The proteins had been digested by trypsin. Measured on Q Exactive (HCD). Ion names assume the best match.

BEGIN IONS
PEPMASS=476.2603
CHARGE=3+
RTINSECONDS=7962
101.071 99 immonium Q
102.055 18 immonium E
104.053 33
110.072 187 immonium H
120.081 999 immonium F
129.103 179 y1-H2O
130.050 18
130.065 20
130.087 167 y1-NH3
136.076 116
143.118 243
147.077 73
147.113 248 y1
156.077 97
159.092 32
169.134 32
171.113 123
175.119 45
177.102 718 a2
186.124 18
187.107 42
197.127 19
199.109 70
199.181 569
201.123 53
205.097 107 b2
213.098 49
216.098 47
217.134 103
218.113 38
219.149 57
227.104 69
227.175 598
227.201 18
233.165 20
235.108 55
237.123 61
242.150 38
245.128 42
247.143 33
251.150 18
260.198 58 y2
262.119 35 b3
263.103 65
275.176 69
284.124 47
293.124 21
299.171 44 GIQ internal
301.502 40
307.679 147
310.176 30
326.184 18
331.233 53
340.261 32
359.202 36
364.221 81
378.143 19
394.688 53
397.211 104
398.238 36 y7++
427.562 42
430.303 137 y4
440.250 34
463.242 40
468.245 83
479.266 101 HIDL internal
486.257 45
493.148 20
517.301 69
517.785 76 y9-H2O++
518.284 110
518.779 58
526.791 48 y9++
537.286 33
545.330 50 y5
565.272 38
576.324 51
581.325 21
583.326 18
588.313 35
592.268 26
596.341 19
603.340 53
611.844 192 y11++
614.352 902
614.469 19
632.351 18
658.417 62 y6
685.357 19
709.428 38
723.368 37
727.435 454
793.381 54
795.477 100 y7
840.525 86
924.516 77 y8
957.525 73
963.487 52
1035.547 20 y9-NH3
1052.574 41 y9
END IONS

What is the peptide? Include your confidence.
GFGIQEHIDLGIK
Est. probability: 0.99
Also possible: nothing close

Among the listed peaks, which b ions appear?
b2 and b3.

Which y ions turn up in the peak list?
y1, y2, y4, y5, y6, y7, y8, y9 and y11.

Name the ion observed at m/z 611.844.
At m/z 611.844: y11++, corresponding to the last 11 residues (GIQEHIDLGIK), charge 2+.

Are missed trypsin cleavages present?
None.